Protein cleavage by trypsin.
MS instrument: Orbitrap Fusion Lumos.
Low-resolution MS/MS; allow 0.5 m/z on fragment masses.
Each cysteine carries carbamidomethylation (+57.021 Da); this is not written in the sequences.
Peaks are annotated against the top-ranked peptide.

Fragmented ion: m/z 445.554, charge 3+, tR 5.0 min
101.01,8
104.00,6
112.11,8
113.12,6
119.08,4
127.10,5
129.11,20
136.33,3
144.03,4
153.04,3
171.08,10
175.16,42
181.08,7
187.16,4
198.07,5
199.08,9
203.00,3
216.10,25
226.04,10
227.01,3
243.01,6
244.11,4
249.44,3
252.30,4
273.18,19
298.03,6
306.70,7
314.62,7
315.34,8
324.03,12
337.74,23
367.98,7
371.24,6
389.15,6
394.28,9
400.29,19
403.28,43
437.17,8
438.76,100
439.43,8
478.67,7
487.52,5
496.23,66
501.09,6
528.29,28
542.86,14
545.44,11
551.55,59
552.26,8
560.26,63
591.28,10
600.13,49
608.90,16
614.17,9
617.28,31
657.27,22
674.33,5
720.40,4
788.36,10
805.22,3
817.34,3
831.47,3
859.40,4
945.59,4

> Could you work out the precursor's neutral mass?
1333.640 Da, i.e. (m/z − 1.00728) × 3.

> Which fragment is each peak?
175.16 y1 | 545.44 y4 | 273.18 y4++ | 674.33 y5 | 337.74 y5++ | 403.28 y6++ | 438.76 y7++ | 496.23 y8++ | 560.26 y9++ | 617.28 y10++ | 216.10 b2 | 528.29 y4-NH3 | 788.36 y6-NH3 | 394.28 y6-H2O++ | 551.55 y9-H2O++ | 198.07 b2-H2O | 199.08 b2-NH3 | 104.00 M immonium

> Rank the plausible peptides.
TNQDAMETLRR
Certainty: firm

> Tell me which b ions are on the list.
b2.

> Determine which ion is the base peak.
Identity of m/z 438.76: y7++ - the last 7 residues (AMETLRR), charge 2+.

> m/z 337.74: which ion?
At m/z 337.74: y5++, corresponding to the last 5 residues (ETLRR), charge 2+.